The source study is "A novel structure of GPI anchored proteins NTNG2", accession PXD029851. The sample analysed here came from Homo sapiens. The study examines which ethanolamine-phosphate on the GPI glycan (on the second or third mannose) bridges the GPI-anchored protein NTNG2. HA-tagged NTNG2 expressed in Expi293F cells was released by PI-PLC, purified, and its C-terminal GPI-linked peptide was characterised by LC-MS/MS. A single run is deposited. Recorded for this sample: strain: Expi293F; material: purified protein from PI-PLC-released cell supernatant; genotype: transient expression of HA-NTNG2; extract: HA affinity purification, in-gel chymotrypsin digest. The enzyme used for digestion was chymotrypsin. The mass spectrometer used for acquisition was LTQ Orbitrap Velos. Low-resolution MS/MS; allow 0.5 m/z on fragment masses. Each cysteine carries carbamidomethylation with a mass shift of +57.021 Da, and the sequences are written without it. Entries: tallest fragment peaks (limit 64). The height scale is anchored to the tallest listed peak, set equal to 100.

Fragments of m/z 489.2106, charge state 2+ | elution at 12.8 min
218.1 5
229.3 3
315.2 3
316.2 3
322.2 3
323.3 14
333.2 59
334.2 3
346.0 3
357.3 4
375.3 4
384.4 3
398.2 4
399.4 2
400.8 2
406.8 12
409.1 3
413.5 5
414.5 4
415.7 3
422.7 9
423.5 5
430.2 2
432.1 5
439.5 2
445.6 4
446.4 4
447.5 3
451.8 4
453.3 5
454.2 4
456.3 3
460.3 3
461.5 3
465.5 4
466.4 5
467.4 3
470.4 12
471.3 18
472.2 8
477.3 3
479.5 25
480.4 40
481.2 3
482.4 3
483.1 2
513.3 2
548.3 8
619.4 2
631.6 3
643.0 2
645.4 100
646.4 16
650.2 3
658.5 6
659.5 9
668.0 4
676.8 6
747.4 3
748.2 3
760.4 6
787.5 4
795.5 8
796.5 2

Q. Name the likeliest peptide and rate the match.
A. CGDPPERF
Est. probability: 99%

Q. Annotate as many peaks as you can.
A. 218.1 -> b2, 322.2 -> y2, 323.3 -> y5++, 333.2 -> b3, 406.8 -> b7++, 430.2 -> b4, 480.4 -> precursor-H2O++, 548.3 -> y4, 645.4 -> y5, 646.4 -> y5 iso1, 760.4 -> y6

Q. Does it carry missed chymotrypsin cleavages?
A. No missed sites.

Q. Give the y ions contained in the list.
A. y2, y4, y5 and y6.

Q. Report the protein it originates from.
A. Netrin-G2 (NTNG2, Q96CW9), residues 61 to 68.

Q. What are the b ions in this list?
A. b2, b3, b4 and b7.